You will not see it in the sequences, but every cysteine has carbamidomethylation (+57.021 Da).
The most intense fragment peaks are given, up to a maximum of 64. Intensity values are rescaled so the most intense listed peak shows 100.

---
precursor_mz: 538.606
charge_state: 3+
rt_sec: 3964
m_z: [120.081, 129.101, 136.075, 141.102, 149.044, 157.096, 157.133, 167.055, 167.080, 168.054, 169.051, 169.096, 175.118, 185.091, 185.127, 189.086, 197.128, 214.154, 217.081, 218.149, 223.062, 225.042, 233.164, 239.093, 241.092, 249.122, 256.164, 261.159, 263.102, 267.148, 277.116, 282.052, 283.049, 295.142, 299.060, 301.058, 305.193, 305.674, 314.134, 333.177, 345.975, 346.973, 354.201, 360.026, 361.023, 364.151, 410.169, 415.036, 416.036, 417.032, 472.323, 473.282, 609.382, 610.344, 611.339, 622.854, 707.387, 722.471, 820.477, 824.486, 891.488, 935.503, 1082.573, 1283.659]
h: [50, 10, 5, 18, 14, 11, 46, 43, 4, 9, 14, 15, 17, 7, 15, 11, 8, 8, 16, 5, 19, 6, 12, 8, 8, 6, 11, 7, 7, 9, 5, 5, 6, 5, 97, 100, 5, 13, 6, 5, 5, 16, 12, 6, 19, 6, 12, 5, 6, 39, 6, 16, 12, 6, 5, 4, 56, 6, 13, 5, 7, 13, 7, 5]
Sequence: APSEFFDLPHGLQR [0.99]
Mods: none; Chemical formula: C74H108N20O21; Calculated mass: 1612.7998 Da; Intensity explained: 27%; Protein match: Novel STAND NTPase 5 domain-containing protein (NITMOv2_0746, A0A0K2G995); Position in protein: 540-553; Protein's organism: Nitrospira moscoviensis; Precursor neutral mass: 1612.796 Da; Residues whose order the peaks leave open: A1-P2, S3-F5, G11-Q13
Assignments: 707.387 [y(6)], 120.081 [imm F], 141.102 [a(2)], 175.118 [y(1)], 473.282 [y(4)], 169.096 [b(2)], 820.477 [y(7)], 935.503 [y(8)], 305.674 [y(5)^2], 354.201 [y(6)^2], 410.169 [FFD internal], 1082.573 [y(9)], 610.344 [y(5)], 364.151 [SEF internal], 314.134 [PSE internal]

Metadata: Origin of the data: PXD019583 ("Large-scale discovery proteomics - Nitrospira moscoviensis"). The sample analysed here came from Nitrospira moscoviensis. Sample conditions: run type: fraction series; strain: M-1; genome: NZ_CP011801.1; material: cells; medium: NOB mineral salts medium with nitrite; setting: membrane bioreactor, steady state; extract: soluble protein fraction, high pH reversed-phase fractionated; fraction: high pH fraction 8. Proteolysis: trypsin. Which instrument? Q Exactive.